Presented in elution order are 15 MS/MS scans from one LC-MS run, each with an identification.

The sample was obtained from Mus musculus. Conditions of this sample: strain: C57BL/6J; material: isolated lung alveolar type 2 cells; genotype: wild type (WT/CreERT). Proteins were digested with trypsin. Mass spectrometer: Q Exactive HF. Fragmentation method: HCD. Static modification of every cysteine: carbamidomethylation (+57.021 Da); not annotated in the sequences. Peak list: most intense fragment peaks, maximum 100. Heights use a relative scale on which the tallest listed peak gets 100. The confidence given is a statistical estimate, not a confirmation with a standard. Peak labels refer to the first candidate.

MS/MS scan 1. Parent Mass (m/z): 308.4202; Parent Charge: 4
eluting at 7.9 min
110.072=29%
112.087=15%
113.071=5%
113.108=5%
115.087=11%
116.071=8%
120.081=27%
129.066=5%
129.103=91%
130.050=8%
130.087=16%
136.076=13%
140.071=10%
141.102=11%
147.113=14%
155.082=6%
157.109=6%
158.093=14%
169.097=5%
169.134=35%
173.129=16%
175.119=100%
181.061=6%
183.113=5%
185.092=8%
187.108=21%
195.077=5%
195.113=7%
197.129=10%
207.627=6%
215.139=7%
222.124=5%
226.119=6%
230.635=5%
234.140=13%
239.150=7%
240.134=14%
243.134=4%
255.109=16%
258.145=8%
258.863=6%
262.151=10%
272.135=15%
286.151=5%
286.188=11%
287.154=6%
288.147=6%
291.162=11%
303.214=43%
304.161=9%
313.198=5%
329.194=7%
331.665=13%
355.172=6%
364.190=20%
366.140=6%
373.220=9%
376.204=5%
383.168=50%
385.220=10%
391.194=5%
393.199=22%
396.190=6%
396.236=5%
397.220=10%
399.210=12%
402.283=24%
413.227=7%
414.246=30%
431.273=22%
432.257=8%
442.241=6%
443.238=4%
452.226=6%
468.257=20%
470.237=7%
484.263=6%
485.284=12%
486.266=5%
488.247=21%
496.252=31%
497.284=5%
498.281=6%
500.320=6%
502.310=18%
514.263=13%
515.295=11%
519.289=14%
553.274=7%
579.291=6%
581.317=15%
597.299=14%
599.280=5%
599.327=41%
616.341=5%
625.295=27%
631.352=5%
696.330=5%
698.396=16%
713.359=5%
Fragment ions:
112.087 → immonium R-NH3
157.109 → y(1)-H2O
158.093 → y(1)-NH3
175.119 → y(1)
207.627 → y(3)-NH3²⁺
286.188 → y(2)-NH3
303.214 → y(2)
304.161 → precursor-NH3⁴⁺
414.246 → y(3)-NH3
431.273 → y(3)
485.284 → y(4)-NH3
502.310 → y(4)
631.352 → y(5)
Best candidate: SQDRLEAQKR, 99%
Likely also present: KPVTVHSR (3+, m/z 308.52): y(2) 262.151, y(3) 399.210, y(4) 498.281, y(5) 599.327, y(6) 698.396

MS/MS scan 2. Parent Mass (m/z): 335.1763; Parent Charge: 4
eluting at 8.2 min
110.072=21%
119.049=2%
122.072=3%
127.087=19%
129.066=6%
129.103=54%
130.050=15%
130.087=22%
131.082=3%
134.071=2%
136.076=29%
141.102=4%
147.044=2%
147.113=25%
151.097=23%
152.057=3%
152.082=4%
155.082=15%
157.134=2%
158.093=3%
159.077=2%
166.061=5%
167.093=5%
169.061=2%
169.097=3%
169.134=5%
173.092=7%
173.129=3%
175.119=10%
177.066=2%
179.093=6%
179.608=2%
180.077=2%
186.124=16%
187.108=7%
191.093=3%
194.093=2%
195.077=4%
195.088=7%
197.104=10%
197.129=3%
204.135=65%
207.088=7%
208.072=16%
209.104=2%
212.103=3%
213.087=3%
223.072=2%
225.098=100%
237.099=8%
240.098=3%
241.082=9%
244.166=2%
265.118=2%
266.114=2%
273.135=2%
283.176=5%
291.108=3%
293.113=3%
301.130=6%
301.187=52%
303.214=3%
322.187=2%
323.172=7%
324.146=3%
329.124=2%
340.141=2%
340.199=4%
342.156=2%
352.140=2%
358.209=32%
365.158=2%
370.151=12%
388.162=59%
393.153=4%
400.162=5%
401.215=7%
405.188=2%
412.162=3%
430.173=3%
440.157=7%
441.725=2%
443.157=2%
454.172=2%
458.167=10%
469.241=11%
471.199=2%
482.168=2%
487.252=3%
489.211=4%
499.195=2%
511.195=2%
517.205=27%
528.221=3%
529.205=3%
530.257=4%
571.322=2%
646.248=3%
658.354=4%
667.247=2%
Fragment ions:
110.072 → immonium H
131.082 → a(2)
158.093 → y(1)-NH3
159.077 → b(2)
175.119 → y(1)
401.215 → y(3)
441.725 → y(7)²⁺
469.241 → b(9)²⁺
530.257 → y(4)
658.354 → y(5)
Best candidate: TGTPVSHKEPER, 90%
Likely also present: SHYEEGPGK (3+, m/z 335.16): y(1) 147.113, y(2) 204.135, b(2) 225.098, y(3) 301.187, y(4) 358.209, b(3) 388.162, y(5) 487.252, b(4) 517.205, b(5) 646.248

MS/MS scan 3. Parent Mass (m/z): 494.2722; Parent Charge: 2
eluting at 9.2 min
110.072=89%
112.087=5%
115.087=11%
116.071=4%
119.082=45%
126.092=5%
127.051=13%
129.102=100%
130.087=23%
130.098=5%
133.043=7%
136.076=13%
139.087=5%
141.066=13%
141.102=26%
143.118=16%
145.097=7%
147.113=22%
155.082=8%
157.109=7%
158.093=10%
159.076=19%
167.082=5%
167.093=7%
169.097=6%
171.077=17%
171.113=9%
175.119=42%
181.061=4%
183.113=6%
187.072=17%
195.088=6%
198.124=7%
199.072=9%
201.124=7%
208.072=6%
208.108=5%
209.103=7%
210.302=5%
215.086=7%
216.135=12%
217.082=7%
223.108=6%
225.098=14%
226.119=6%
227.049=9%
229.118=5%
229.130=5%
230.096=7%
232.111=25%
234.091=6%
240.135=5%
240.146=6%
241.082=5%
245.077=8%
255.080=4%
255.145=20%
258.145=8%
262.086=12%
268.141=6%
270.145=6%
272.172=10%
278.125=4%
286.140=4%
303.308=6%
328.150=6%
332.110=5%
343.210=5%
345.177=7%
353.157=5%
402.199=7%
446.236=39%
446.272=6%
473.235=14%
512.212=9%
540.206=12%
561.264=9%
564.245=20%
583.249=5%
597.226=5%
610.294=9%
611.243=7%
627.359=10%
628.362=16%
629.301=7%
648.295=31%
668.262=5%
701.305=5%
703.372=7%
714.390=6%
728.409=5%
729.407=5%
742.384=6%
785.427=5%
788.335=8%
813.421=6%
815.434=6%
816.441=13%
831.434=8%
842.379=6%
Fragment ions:
112.087 → immonium R-NH3
157.109 → y(1)-H2O
158.093 → y(1)-NH3
175.119 → y(1)
229.130 → y(2)-NH3
268.141 → b(2)-NH3
446.272 → y(4)
629.301 → b(5)
703.372 → y(6)
714.390 → a(6)
742.384 → b(6)
785.427 → a(7)
813.421 → b(7)
831.434 → y(7)
Best candidate: RQQESLAR, 90%

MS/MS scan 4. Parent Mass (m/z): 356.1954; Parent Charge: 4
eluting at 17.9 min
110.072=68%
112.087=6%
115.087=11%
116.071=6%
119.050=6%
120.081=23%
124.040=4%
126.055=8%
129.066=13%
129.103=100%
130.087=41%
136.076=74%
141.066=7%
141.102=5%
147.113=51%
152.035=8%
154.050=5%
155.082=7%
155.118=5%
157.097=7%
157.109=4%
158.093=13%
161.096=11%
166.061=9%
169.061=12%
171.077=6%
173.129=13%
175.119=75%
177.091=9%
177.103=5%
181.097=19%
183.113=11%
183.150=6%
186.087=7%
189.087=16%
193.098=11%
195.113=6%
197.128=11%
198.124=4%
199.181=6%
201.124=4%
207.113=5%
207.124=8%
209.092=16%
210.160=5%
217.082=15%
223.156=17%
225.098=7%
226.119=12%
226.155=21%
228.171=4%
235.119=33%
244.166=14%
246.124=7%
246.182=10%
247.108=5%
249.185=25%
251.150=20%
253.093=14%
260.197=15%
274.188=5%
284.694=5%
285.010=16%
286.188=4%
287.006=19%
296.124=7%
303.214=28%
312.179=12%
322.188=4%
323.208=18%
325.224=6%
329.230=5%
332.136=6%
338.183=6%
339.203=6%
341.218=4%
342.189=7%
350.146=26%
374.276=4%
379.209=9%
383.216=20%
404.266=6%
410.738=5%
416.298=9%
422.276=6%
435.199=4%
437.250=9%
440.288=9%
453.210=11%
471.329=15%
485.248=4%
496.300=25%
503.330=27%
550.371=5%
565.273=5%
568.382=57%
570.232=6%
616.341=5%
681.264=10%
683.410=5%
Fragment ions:
110.072 → immonium H
129.103 → a(2)
130.087 → y(1)-NH3
136.076 → immonium Y
147.113 → y(1)
157.097 → b(2)
228.171 → y(2)-H2O
246.182 → y(2)
284.694 → y(5)²⁺
323.208 → internal PPK
325.224 → internal PKV
350.146 → internal PHD
374.276 → y(3)
410.738 → y(7)²⁺
422.276 → internal PPKV
471.329 → y(4)
568.382 → y(5)
683.410 → y(6)
Best candidate: VGQGYPHDPPKVK, 99%

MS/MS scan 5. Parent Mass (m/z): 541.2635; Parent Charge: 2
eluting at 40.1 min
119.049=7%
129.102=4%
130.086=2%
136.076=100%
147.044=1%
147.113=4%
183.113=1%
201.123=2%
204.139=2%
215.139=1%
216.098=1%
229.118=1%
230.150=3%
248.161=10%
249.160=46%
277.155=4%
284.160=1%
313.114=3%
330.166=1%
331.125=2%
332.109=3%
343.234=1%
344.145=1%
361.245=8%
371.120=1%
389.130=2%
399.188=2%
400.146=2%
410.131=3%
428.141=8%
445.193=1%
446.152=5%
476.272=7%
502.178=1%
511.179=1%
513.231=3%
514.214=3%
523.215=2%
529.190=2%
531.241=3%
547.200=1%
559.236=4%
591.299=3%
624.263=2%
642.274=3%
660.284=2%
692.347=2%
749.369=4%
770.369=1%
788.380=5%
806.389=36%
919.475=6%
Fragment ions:
129.102 → y(1)-H2O
130.086 → y(1)-NH3
147.113 → y(1)
230.150 → b(2)
248.161 → y(2)
343.234 → b(3)
523.215 → y(4)
Best candidate: KTLESDCTK, 90%
Likely also present: YLGGTDDLTK (2+, m/z 541.77): b(2) 277.155, y(3) 361.245, y(4) 476.272, y(5) 591.299, y(6) 692.347, y(7) 749.369, y(8) 806.389, y(9) 919.475

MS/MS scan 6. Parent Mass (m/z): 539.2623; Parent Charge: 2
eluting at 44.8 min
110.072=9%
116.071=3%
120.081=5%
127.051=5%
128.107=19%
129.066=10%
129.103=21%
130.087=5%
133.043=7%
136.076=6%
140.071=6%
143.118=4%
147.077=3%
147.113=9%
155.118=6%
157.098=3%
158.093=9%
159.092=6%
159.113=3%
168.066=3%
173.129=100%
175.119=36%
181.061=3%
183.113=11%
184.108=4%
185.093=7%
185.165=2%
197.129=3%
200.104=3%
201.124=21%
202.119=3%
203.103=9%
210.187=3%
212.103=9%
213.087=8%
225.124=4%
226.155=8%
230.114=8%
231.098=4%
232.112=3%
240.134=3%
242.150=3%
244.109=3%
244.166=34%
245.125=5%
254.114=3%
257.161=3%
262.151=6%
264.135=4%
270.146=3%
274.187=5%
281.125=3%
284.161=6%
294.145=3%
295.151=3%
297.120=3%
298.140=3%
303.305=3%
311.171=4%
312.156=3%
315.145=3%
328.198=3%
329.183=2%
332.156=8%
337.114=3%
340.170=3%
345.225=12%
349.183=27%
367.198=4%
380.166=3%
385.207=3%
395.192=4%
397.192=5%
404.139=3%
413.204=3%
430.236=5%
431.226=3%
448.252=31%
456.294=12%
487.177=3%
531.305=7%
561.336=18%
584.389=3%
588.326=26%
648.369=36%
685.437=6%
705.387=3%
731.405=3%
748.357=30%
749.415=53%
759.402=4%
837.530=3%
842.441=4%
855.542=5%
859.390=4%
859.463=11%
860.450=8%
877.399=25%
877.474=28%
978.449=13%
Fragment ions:
133.043 → immonium C(cam)
158.093 → y(1)-NH3
159.092 → immonium W
173.129 → a(2)
175.119 → y(1)
183.113 → b(2)-H2O
201.124 → b(2)
257.161 → y(2)-NH3
274.187 → y(2)
312.156 → b(3)-H2O
315.145 → internal GWA
328.198 → y(3)-NH3
345.225 → y(3)
404.139 → internal CGW
531.305 → y(4)
588.326 → y(5)
748.357 → y(6)
859.390 → y(7)-H2O
877.399 → y(7)
978.449 → y(8)
Best candidate: VTECGWAVR, 99%
Likely also present: SLQTSLVSSR (2+, m/z 539.30): y(2) 262.151, b(3) 329.183, y(3) 349.183, y(4) 448.252, y(5) 561.336, y(6) 648.369, y(7) 749.415, y(8) 877.474

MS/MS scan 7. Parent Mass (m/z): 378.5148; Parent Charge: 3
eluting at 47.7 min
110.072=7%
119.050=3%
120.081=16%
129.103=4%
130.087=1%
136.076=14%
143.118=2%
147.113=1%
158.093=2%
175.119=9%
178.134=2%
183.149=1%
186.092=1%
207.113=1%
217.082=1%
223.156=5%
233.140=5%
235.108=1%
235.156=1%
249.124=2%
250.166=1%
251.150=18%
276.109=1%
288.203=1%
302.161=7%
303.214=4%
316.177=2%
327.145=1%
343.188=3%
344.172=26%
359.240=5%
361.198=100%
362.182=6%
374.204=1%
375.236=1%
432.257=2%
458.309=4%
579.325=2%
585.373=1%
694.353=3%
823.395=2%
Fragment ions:
120.081 → immonium F
136.076 → immonium Y
158.093 → y(1)-NH3
175.119 → y(1)
303.214 → y(2)
432.257 → y(3)
579.325 → y(4)
694.353 → y(5)
823.395 → y(6)
Best candidate: YFEDFEKR, 99%

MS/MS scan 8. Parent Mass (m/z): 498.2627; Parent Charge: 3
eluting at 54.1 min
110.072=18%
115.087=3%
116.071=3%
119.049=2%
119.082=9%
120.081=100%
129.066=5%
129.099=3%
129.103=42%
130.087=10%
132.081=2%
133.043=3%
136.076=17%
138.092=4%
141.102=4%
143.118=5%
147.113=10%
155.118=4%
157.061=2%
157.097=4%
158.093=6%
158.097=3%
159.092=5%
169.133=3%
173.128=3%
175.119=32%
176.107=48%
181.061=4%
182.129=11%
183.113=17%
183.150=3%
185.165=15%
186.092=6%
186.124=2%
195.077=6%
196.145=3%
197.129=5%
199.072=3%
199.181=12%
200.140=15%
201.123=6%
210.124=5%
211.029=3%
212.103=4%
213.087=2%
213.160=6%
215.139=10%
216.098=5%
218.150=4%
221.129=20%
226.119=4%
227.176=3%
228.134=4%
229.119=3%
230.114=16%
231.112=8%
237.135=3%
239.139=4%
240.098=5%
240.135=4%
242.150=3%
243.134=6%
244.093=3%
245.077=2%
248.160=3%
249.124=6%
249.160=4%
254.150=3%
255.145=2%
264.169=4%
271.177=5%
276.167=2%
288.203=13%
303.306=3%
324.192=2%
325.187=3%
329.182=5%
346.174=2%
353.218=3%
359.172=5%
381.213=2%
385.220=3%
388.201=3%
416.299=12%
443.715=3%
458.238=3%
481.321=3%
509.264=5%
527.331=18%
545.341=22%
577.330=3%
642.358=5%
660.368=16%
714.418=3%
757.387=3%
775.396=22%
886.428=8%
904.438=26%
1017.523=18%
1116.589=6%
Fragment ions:
120.081 → immonium F
158.093 → y(1)-NH3
175.119 → y(1)
185.165 → internal VL-CO
200.140 → y(3)-NH3²⁺
212.103 → internal TQ-H2O
213.160 → internal VL
215.139 → internal LE-CO
221.129 → a(2)
228.134 → internal QV
230.114 → internal TQ
231.112 → b(2)-H2O
243.134 → internal LE
245.077 → internal ED
249.124 → b(2)
264.169 → y(4)-H2O²⁺
271.177 → y(2)-NH3
288.203 → y(2)
329.182 → internal TQV
359.172 → b(3)-H2O
388.201 → y(6)²⁺
416.299 → y(3)
443.715 → y(7)-H2O²⁺
458.238 → b(4)-H2O
509.264 → y(8)²⁺
527.331 → y(4)-H2O
545.341 → y(4)
642.358 → y(5)-H2O
660.368 → y(5)
757.387 → y(6)-H2O
775.396 → y(6)
886.428 → y(7)-H2O
904.438 → y(7)
1017.523 → y(8)
1116.589 → y(9)
Best candidate: FTQVLEDDEKIR, 99%

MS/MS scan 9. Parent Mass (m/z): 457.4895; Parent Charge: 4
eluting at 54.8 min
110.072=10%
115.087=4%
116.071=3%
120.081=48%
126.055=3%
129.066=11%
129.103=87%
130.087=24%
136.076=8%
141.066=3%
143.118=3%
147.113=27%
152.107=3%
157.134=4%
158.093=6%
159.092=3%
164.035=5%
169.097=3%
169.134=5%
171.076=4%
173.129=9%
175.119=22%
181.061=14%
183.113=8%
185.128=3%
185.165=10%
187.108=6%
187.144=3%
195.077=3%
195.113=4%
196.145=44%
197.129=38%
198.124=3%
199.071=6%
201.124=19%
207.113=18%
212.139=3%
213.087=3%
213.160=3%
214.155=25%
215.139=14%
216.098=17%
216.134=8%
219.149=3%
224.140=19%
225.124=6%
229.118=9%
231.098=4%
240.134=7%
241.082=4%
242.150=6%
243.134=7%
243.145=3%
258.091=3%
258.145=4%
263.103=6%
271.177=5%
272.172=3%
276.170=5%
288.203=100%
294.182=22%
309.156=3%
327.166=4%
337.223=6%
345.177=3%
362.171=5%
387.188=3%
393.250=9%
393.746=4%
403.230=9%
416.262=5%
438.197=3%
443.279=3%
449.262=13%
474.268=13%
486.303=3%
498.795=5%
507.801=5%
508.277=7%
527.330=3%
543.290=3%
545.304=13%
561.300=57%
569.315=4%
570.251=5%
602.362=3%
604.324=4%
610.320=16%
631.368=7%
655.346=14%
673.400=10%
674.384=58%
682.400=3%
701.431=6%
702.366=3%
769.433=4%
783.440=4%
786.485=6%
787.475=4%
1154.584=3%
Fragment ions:
120.081 → immonium F
129.103 → y(1)-H2O
130.087 → y(1)-NH3
147.113 → y(1)
197.129 → y(3)²⁺
199.071 → b(2)-NH3
216.098 → b(2)
276.170 → y(2)-H2O
294.182 → y(2)
327.166 → internal ESK-H2O
345.177 → internal ESK
362.171 → internal FDV
393.250 → y(3)
508.277 → y(4)
655.346 → y(5)
783.440 → y(6)
1154.584 → y(9)
Best candidate: SQLESKENQKFDVFK, 99%

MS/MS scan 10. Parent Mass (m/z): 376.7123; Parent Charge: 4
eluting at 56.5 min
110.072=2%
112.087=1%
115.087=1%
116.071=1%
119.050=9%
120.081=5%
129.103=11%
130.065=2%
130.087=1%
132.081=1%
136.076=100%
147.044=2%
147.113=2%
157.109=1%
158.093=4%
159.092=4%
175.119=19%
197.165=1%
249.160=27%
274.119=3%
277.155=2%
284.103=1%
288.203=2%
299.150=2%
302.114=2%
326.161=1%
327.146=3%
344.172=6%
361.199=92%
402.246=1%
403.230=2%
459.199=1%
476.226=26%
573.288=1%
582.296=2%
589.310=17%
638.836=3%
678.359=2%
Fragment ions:
112.087 → immonium R-NH3
120.081 → immonium F
157.109 → y(1)-H2O
158.093 → y(1)-NH3
175.119 → y(1)
288.203 → y(2)
402.246 → y(3)
573.288 → y(9)-H2O²⁺
582.296 → y(9)²⁺
638.836 → y(10)²⁺
678.359 → y(5)
Best candidate: VKLEAERFENLR, 90%

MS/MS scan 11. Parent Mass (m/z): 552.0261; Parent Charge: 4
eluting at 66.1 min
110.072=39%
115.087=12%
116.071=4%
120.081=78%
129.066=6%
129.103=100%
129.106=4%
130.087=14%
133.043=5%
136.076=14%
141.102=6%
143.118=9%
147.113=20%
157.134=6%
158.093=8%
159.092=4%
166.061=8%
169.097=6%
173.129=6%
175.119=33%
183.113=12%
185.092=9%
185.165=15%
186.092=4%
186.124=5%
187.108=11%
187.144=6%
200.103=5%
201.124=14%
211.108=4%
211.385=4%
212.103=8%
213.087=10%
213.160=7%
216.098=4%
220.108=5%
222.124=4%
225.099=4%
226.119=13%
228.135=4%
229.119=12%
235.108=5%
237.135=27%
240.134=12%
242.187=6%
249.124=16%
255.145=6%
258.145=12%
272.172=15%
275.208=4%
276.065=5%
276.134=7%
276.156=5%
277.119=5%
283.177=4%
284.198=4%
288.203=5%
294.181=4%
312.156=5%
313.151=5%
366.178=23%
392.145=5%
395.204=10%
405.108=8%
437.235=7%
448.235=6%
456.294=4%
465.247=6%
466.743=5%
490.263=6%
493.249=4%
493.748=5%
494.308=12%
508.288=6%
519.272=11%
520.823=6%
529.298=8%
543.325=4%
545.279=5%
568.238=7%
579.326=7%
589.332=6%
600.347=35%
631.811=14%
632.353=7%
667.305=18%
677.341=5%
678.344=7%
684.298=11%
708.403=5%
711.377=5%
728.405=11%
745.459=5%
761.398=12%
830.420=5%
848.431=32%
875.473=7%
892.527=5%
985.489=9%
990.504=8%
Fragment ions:
110.072 → immonium H
133.043 → immonium C(cam)
158.093 → y(1)-NH3
175.119 → y(1)
216.098 → internal AGS
237.135 → b(2)
240.134 → internal GSL-H2O
258.145 → internal GSL
288.203 → y(2)
366.178 → b(3)
395.204 → internal GSLH
448.235 → y(3)
465.247 → b(4)
493.249 → y(8)²⁺
493.748 → y(8)²⁺ isotope
519.272 → y(4)
632.353 → y(5)
667.305 → b(6)
761.398 → y(6)
830.420 → y(7)-H2O
848.431 → y(7)
985.489 → y(8)
Best candidate: VHEVSDPQAGSLHSELACLR, 99%

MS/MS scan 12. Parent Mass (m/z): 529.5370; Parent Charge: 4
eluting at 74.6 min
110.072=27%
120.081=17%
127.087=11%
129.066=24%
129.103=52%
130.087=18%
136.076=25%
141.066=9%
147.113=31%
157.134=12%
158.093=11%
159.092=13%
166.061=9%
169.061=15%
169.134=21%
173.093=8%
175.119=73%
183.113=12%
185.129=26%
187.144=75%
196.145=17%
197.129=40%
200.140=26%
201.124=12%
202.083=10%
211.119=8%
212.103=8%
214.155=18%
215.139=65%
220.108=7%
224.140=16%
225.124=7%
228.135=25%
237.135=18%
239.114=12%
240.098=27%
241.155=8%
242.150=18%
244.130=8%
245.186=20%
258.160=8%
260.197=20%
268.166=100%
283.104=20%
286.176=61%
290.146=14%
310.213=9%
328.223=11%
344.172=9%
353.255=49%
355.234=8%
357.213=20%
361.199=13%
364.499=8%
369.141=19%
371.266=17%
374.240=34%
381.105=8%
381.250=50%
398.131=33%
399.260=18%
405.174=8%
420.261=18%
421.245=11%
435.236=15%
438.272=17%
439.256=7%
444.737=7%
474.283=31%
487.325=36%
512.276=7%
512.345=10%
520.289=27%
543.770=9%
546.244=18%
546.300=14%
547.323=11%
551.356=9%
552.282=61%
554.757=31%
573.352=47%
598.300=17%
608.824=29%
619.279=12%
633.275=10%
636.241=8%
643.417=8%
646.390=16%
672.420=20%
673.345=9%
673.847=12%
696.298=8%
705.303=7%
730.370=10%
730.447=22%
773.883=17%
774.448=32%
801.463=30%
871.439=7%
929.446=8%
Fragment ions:
158.093 → y(1)-NH3
175.119 → y(1)
214.155 → a(2)
224.140 → b(2)-H2O
225.124 → b(2)-NH3
242.150 → b(2)
355.234 → b(3)
438.272 → b(4)-H2O
439.256 → b(4)-NH3
444.737 → y(7)²⁺
543.770 → y(9)-NH3²⁺
546.300 → y(4)
551.356 → b(5)-H2O
552.282 → y(9)²⁺
608.824 → y(10)²⁺
673.345 → y(11)²⁺
673.847 → y(11)²⁺ isotope
730.370 → y(12)²⁺
773.883 → y(13)²⁺
871.439 → y(7)-NH3
Best candidate: QLLTLSNELSQARDENKR, 99%

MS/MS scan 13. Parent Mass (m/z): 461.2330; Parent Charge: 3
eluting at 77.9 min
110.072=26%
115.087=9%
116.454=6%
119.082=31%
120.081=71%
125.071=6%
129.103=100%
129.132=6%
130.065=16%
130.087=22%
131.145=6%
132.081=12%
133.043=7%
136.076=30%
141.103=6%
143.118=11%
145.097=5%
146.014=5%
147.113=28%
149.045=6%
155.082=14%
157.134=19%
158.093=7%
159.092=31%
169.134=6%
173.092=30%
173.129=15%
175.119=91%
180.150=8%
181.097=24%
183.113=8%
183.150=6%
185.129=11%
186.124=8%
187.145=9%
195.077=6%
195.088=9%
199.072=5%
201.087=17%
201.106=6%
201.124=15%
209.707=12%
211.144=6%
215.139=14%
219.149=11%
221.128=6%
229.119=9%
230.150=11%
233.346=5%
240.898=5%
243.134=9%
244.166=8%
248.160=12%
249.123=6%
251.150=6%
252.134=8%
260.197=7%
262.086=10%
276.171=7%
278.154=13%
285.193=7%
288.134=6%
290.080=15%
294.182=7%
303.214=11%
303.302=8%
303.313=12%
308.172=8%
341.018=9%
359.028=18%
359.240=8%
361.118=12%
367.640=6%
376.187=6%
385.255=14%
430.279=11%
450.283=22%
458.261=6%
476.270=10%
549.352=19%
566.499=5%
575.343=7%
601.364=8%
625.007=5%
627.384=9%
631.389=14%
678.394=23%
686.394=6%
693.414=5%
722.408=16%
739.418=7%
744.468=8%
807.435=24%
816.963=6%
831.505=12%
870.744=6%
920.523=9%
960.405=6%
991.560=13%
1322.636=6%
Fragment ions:
120.081 → immonium F
133.043 → immonium C(cam)
158.093 → y(1)-NH3
175.119 → y(1)
262.086 → b(2)
303.214 → y(2)
361.118 → internal CEA
376.187 → internal EVF
450.283 → y(3)
549.352 → y(4)
678.394 → y(5)
807.435 → y(6)
920.523 → y(7)
991.560 → y(8)
Best candidate: TCEALEEVFKR, 99%

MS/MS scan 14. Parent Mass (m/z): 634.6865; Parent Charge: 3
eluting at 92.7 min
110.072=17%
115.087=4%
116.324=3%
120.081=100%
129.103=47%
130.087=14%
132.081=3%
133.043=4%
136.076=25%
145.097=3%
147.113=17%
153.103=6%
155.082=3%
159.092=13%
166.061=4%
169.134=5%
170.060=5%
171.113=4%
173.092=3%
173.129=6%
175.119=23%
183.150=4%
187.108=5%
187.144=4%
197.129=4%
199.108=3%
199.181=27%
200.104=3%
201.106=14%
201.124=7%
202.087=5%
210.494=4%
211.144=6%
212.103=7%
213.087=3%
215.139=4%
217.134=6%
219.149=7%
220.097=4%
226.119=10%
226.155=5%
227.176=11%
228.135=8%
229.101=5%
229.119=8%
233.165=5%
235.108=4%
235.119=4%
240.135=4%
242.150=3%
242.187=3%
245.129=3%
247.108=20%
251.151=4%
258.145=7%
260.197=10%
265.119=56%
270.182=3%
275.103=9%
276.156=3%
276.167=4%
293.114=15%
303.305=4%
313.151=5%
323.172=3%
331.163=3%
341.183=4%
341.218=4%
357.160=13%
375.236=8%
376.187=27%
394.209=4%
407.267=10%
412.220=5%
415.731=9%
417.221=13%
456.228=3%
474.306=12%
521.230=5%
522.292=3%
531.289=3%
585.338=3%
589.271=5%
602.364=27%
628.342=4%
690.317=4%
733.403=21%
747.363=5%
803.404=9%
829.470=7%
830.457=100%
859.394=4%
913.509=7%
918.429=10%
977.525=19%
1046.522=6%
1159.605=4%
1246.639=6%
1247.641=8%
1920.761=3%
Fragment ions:
175.119 → y(1)
199.181 → a(2)
227.176 → b(2)
417.221 → y(3)
589.271 → y(5)
690.317 → y(6)
803.404 → y(7)
918.429 → y(8)
1046.522 → y(9)
1159.605 → y(10)
1246.639 → y(11)
1247.641 → y(11) isotope
Best candidate: LIGTATVSLKDLTGDQNR, 90%

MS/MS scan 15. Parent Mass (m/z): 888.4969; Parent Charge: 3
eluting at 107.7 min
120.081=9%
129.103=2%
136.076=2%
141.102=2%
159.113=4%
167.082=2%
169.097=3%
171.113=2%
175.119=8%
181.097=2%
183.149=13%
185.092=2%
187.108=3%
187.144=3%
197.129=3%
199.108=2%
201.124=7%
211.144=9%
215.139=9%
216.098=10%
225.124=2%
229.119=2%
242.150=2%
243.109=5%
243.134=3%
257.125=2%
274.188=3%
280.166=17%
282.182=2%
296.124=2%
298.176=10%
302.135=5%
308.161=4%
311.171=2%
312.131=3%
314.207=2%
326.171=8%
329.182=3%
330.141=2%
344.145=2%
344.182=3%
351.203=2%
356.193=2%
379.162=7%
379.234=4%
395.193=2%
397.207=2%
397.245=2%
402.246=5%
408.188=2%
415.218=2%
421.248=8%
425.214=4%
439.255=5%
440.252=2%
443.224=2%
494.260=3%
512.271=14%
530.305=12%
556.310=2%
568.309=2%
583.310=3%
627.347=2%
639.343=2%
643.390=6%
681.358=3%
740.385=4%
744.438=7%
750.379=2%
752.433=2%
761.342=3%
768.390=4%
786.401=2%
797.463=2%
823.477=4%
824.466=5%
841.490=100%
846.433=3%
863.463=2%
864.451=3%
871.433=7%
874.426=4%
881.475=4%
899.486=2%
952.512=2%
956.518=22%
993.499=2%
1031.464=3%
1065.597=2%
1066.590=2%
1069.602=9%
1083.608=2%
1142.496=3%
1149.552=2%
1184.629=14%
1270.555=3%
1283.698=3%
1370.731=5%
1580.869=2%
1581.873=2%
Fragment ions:
141.102 → internal AP-CO
159.113 → internal SV-CO
169.097 → internal AP
171.113 → internal PT-CO
175.119 → y(1)
181.097 → internal PT-H2O
183.149 → internal PL-CO
187.108 → internal SV
199.108 → internal PT
201.124 → internal SL
211.144 → internal PL
215.139 → a(2)
216.098 → internal QS
225.124 → b(2)-H2O
229.119 → internal DI
242.150 → internal IQ
243.109 → internal NQ
243.134 → b(2)
257.125 → internal QQ
274.188 → y(2)
280.166 → internal PLS-H2O
282.182 → internal LAP
298.176 → internal PLS
302.135 → internal SVD
311.171 → internal TIN-H2O
312.131 → internal NQS-H2O
314.207 → internal SLL
326.171 → b(3)-H2O
329.182 → internal TIN
330.141 → internal NQS
344.145 → internal DID
344.182 → b(3)
356.193 → internal INQ
397.245 → internal PLSV
402.246 → y(3)
415.218 → internal LSVD
421.248 → y(7)²⁺
439.255 → b(4)-H2O
440.252 → internal PTIQ
443.224 → internal INQS
512.271 → internal PLSVD
530.305 → y(4)
568.309 → internal PTIQQ
643.390 → y(5)
681.358 → b(6)-H2O
744.438 → y(6)
768.390 → b(7)-H2O
786.401 → b(7)
823.477 → y(7)-H2O
824.466 → y(7)-NH3
841.490 → y(7)
881.475 → b(8)-H2O
899.486 → b(8)
956.518 → y(8)
1065.597 → b(10)-H2O
1066.590 → b(10)-NH3
1069.602 → y(9)
1083.608 → b(10)
1184.629 → y(10)
1283.698 → y(11)
1370.731 → y(12)
1580.869 → y(14)
1581.873 → y(14) isotope
Best candidate: EITINQSLLAPLSVDIDPTIQQVR, 99%